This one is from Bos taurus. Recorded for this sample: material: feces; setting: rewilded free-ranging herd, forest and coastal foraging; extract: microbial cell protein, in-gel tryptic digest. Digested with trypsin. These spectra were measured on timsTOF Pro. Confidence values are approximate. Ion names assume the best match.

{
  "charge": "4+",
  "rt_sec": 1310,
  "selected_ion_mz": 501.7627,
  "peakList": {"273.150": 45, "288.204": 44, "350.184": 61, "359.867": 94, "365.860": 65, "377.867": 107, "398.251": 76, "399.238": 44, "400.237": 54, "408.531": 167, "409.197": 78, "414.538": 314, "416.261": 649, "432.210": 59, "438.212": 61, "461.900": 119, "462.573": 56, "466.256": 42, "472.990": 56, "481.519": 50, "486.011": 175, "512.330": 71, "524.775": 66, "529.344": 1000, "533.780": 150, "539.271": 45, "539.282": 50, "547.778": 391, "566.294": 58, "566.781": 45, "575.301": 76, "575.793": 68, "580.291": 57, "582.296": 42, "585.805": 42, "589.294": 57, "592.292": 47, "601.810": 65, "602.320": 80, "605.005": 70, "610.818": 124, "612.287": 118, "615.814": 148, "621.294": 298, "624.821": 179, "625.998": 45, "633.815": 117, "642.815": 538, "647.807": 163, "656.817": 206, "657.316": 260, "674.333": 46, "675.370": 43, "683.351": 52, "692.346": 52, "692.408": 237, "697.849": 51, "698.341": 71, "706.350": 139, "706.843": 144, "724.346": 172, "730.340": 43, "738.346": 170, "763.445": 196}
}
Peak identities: y2 at 288.20; y3-H2O at 398.25; y3-NH3 at 399.24; b10+++ at 414.54; y3 at 416.26; b11+++ at 438.21; y4 at 529.34; b9-NH3++ at 539.27; b9++ at 547.78; internal-PHSRP at 575.30; y9++ at 585.81; b10-H2O++ at 612.29; b10++ at 621.29; b11-H2O++ at 647.81; b11++ at 656.82; b11++ isotope at 657.32; y5 at 692.41; b12++ at 738.35; y6 at 763.45
Putative peptide: EARPHSRPYM[Oxidation]AYIQIR (prob. 90%)
Elemental formula: C88H138N28O24S
Monoisotopic mass: 2003.0159 Da
Cleavages seen: 7 of 15
From protein: Peptidase S1 domain-containing protein (LOC505658, A0AAA9TPH0)
Protein positions: 93-108
Organism: Bos taurus
Precursor neutral mass: 2003.022 Da